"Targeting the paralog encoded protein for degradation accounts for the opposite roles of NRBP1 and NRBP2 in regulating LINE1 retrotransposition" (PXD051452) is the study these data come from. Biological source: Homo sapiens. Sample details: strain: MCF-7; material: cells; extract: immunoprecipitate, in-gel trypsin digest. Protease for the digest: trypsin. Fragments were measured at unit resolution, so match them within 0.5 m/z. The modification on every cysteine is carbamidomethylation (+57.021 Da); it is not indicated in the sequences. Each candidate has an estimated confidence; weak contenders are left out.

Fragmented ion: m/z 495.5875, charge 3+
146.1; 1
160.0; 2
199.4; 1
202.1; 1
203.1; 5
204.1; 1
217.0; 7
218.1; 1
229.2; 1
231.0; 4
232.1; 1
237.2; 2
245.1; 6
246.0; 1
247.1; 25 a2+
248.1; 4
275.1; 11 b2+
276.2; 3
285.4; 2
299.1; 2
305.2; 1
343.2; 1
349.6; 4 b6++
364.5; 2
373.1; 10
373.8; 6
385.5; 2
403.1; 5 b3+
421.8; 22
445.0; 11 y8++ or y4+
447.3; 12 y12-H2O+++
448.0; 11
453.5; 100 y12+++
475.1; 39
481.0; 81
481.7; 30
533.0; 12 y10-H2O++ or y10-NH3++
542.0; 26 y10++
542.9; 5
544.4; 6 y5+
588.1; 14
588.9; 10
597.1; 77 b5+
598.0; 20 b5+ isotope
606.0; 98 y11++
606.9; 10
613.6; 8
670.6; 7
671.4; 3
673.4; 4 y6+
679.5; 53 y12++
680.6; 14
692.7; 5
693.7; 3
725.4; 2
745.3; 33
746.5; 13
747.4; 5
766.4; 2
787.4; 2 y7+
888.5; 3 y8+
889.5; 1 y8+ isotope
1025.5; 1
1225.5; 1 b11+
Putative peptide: [+26.0157]-TFQGHTNEVNAIK [85%] / another sequence or form [15%]
Modified residues: an acetaldehyde adduct on the N-terminus
Explained intensity: 55%
Bonds covered: 8 of 12
Residues whose order the peaks leave open: G4-H5, V9-A11, I12-K13